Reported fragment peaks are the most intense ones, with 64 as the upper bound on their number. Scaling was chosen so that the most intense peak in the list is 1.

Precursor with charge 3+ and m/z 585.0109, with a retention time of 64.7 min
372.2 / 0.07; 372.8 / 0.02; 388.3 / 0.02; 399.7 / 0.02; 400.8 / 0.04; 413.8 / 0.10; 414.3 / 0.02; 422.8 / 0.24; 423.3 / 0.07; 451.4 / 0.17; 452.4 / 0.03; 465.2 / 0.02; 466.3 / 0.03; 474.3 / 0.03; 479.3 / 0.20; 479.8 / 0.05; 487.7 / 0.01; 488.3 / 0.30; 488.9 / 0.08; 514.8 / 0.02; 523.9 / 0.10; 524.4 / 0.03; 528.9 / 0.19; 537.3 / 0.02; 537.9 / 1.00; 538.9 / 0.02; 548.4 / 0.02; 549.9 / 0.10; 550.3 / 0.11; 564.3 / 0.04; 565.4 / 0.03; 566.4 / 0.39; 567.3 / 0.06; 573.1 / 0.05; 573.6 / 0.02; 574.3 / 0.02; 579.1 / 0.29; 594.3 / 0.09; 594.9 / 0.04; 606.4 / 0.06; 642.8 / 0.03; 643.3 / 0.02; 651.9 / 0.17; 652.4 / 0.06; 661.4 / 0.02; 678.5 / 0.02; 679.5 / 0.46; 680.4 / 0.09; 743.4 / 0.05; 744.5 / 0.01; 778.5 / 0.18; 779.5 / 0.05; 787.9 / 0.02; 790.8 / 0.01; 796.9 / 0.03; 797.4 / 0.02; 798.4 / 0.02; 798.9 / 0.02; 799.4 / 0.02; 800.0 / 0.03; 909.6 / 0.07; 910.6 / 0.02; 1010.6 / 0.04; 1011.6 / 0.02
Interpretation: [TMTpro]-STLHTMVLDK[TMTpro] (prob. 99%)
Error: +0.4 ppm
Intensity explained: 77%
Cleavages seen: 7 of 9
Protein match: Putative lipoprotein (KY5_3299c, A0A291Q9Z6)
Taxon: Streptomyces formicae
Assigned peaks: 372.2 b4(2+); 413.8 b5-H2O(2+); 422.8 b5(2+); 451.4 y1; 452.4 y1 isotope; 465.2 a2; 479.3 b6-H2O(2+); 488.3 b6(2+); 528.9 b7-H2O(2+); 537.9 b7(2+); 566.4 y2; 567.3 y2 isotope; 579.1 prec-H2O(3+); 594.3 b8(2+); 606.4 b3; 651.9 b9(2+); 679.5 y3; 680.4 y3 isotope; 743.4 b4; 744.5 b4 isotope; 778.5 y4; 779.5 y4 isotope; 909.6 y5; 910.6 y5 isotope; 1010.6 y6; 1011.6 y6 isotope

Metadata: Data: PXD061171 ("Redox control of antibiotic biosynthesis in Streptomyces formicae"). Source species: Streptomyces formicae. Sample details: material: whole-cell biomass; medium: SFM agar; time: 5 days growth. Protease used: trypsin. Fragment spectra were generated by CID and measured on Orbitrap Eclipse. Fragment tolerance: 0.5 m/z.